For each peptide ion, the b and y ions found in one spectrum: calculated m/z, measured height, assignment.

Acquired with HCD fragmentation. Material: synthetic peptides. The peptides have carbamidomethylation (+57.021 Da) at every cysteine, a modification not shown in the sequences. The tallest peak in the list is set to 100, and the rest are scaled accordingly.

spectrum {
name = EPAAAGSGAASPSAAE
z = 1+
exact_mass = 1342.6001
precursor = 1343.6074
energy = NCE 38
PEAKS
148.060 / 23 y1
219.098 / 31 y2
227.103 / 15 b2
290.135 / 14 y3
298.140 / 27 b3
369.177 / 39 b4
440.214 / 30 b5
474.219 / 100 y5
497.235 / 13 b6
561.251 / 14 y6
584.267 / 5 b7
632.289 / 2 y7
641.289 / 12 b8
703.326 / 2 y8
712.326 / 14 b9
783.363 / 6 b10
870.395 / 3 b11
}

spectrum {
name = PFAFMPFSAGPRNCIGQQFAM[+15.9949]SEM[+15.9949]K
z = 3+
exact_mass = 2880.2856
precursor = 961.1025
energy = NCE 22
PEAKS
147.113 / 2 y1
245.128 / 22 b2
316.166 / 30 b3
463.234 / 29 b4
594.274 / 43 b5
847.403 / 3 b15^2+
914.911 / 3 y15^2+
978.940 / 4 y17^2+
1003.972 / 4 b18^2+
1022.456 / 8 y18^2+
1113.025 / 20 b20^2+
1144.516 / 100 y20^2+
1188.502 / 3 y10
1210.037 / 21 y21^2+
1283.571 / 19 y22^2+
1319.089 / 22 y23^2+
1392.624 / 3 y24^2+
}

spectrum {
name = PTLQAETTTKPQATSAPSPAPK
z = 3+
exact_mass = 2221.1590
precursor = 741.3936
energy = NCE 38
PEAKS
147.113 / 16 y1
199.108 / 35 b2
244.166 / 100 y2
312.192 / 11 b3
315.203 / 6 y3
412.255 / 31 y4
440.250 / 14 b4
499.287 / 4 y5
511.287 / 7 b5
576.306 / 5 y12^2+
596.340 / 35 y6
640.330 / 9 b6
667.377 / 8 y7
684.362 / 5 b13^2+
741.378 / 16 b7
754.409 / 8 y8
791.925 / 3 y16^2+
855.457 / 11 y9
856.447 / 7 y17^2+
891.965 / 4 y18^2+
926.494 / 16 y10
1054.553 / 4 y11
1071.568 / 3 b10
1151.605 / 44 y12
1279.700 / 3 y13
1380.748 / 2 y14
}

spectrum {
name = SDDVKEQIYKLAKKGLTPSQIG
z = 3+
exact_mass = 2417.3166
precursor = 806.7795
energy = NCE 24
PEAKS
189.123 / 40 y2
203.066 / 10 b2
317.182 / 9 y3
318.093 / 38 b3
417.162 / 17 b4
501.267 / 58 y5
602.314 / 11 y6
660.346 / 17 b11^2+
695.864 / 20 b12^2+
759.912 / 26 b13^2+
823.959 / 14 b14^2+
900.515 / 16 y9
909.012 / 24 b16^2+
937.541 / 25 y17^2+
959.536 / 98 b17^2+
1001.588 / 42 y18^2+
1051.578 / 29 b19^2+
1078.505 / 21 b9
1099.647 / 14 y11
1115.608 / 100 b20^2+
}

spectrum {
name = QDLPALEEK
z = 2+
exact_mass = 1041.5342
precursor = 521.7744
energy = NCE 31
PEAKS
147.113 / 9 y1
244.093 / 24 b2
276.155 / 16 y2
343.690 / 54 y6^2+
357.177 / 13 b3
400.232 / 2 y7^2+
405.198 / 10 y3
518.282 / 16 y4
525.267 / 1 b5
589.319 / 22 y5
686.372 / 100 y6
799.456 / 19 y7
896.436 / 1 b8
914.483 / 7 y8
}

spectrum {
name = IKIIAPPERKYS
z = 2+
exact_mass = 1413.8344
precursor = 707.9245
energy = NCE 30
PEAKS
242.186 / 31 b2
269.113 / 1 y2
355.270 / 28 b3
397.208 / 1 y3
438.732 / 9 y7^2+
468.354 / 6 b4
474.251 / 4 y8^2+
530.793 / 2 y9^2+
539.392 / 19 b5
553.309 / 3 y4
573.872 / 1 b10^2+
587.335 / 10 y10^2+
636.444 / 1 b6
651.382 / 9 y11^2+
655.403 / 4 b11^2+
682.352 / 1 y5
779.405 / 6 y6
862.540 / 1 b8
876.457 / 100 y7
947.495 / 45 y8
1060.579 / 36 y9
1146.736 / 1 b10
1173.663 / 29 y10
}

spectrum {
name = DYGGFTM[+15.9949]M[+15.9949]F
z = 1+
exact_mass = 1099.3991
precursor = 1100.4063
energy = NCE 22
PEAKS
313.122 / 19 y2
460.157 / 87 y3
540.209 / 6 b5
561.205 / 100 y4
641.257 / 12 b6
708.273 / 23 y5
765.295 / 31 y6
788.292 / 54 b7
822.316 / 100 y7
935.327 / 55 b8
985.379 / 9 y8
}

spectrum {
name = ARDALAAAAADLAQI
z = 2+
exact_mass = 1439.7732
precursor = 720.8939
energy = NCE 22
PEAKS
132.102 / 2 y1
228.146 / 1 b2
260.160 / 63 y2
331.198 / 25 y3
370.706 / 2 b8^2+
406.225 / 9 b9^2+
414.210 / 2 b4
441.743 / 7 b10^2+
444.282 / 6 y4
499.257 / 65 b11^2+
527.294 / 12 b5
555.799 / 100 b12^2+
559.309 / 9 y5
591.317 / 78 b13^2+
598.331 / 17 b6
630.346 / 11 y6
655.347 / 68 b14^2+
669.368 / 20 b7
701.383 / 11 y7
740.405 / 30 b8
772.420 / 7 y8
811.442 / 25 b9
843.457 / 4 y9
882.479 / 22 b10
914.494 / 3 y10
997.506 / 37 b11
1110.590 / 37 b12
1181.627 / 73 b13
1309.686 / 3 b14
}

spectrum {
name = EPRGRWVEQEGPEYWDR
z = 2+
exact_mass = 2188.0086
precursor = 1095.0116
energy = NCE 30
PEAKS
175.119 / 64 y1
383.204 / 2 b3
596.326 / 2 b5
639.289 / 5 y4
775.871 / 2 b13^2+
881.474 / 2 b7
903.913 / 4 y14^2+
922.405 / 11 y7
981.964 / 6 y15^2+
1007.956 / 100 b16^2+
1010.517 / 3 b8
1030.490 / 77 y16^2+
1138.575 / 2 b9
1179.506 / 3 y9
1267.618 / 6 b10
1550.735 / 2 b13
}